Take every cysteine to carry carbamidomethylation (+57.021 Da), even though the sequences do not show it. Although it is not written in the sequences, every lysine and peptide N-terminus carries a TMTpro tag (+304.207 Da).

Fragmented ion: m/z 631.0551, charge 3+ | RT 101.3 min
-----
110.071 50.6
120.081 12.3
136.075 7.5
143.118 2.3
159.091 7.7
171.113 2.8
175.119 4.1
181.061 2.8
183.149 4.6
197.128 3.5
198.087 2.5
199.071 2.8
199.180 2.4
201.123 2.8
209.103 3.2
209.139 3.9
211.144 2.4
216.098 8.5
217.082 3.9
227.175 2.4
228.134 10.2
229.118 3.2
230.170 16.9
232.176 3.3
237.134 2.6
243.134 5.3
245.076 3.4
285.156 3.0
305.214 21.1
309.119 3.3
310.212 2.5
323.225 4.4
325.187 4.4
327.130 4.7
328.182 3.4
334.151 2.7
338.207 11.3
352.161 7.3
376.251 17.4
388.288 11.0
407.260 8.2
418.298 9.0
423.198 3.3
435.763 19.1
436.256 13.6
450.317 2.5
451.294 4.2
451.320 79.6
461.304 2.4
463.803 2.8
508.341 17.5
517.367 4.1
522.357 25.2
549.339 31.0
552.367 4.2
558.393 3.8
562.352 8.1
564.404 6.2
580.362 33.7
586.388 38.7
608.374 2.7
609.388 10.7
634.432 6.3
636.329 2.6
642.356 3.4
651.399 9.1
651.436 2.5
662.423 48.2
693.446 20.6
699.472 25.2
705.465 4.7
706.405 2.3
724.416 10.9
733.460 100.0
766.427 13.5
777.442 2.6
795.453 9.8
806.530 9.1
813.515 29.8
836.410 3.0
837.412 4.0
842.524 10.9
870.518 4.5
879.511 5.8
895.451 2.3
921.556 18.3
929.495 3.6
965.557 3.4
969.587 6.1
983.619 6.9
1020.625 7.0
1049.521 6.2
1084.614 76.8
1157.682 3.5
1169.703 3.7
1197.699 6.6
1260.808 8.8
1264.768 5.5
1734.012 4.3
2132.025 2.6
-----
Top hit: APIINIGIADTGK
Probability: 99%
Modifications: only the fixed ones | Formula: C73[13C]14H149N17[15N]4O24 | Mass error: -0.0 ppm | Intensity explained: 26% | Bond coverage: 11 of 12 | Source protein: Transducin beta-like protein 2 (Tbl2, Q9R099) | Observed mass: 1890.143 Da | Order not fixed by the main ion series: P2-I3
Fragment assignments:
int(NIG)	285.16
intact tag	305.21
b1	376.25
y1	451.32
y2	508.34
a3	558.39
b3	586.39
int(PIINIG)	608.37
y3	609.39
b4	699.47
y4-H2O	706.41
y4	724.42
y5-H2O	777.44
y5	795.45
b5	813.52
y7	965.56
b7	983.62
b10-H2O	1264.77
Apparently also in the isolation window: MLLAHVDLIEK, charge 3, m/z 630.72; its peaks: b2 549.34, y2 580.36, b3 662.42, y3 693.45, b4 733.46, y4 806.53, b5 870.52, y5 921.56, b6 969.59, y6 1020.63, b7 1084.61, y7 1157.68, b8 1197.70

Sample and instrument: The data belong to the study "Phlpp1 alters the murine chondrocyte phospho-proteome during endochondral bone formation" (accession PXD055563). The sample was sourced from Mus musculus. The peptides result from digestion with trypsin. Mass spectrometer: Orbitrap Fusion Lumos.